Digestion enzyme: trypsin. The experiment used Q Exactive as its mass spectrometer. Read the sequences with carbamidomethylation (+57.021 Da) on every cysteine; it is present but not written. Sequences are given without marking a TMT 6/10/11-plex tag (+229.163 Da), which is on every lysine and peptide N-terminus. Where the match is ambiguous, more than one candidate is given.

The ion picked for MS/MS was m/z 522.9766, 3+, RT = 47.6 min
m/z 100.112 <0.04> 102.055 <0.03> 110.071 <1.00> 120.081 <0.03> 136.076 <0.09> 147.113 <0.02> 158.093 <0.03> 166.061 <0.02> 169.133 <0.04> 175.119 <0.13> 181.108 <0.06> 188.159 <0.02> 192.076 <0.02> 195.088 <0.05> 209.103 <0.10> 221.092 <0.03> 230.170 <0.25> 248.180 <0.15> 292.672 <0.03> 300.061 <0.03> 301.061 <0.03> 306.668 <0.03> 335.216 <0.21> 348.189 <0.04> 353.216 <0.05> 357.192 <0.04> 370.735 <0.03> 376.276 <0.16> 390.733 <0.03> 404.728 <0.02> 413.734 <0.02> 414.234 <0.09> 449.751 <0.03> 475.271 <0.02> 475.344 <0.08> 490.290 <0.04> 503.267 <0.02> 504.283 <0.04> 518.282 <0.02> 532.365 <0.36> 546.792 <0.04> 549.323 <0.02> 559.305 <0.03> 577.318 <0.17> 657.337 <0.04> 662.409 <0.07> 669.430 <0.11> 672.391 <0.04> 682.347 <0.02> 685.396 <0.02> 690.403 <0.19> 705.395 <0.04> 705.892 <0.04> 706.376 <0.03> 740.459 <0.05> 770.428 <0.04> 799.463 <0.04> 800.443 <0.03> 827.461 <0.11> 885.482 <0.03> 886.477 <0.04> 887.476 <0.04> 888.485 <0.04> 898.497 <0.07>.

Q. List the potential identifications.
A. PYSIHAHGVK
Match probability: 0.99

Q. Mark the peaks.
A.
m/z 110.071: Imm-H
m/z 136.076: Imm-Y
m/z 181.108: internal HA-CO
m/z 195.088: internal HG
m/z 209.103: internal HA
m/z 230.170: whole tag
m/z 335.216: y4 2+
m/z 370.735: y5 2+
m/z 376.276: y1
m/z 414.234: b5 2+
m/z 449.751: b6 2+
m/z 475.344: y2
m/z 490.290: b2
m/z 518.282: b7 2+
m/z 532.365: y3
m/z 546.792: b8 2+
m/z 549.323: a3
m/z 559.305: b3-H2O
m/z 577.318: b3
m/z 662.409: a4
m/z 669.430: y4
m/z 672.391: b4-H2O
m/z 690.403: b4
m/z 740.459: y5
m/z 799.463: a5
m/z 827.461: b5
m/z 898.497: b6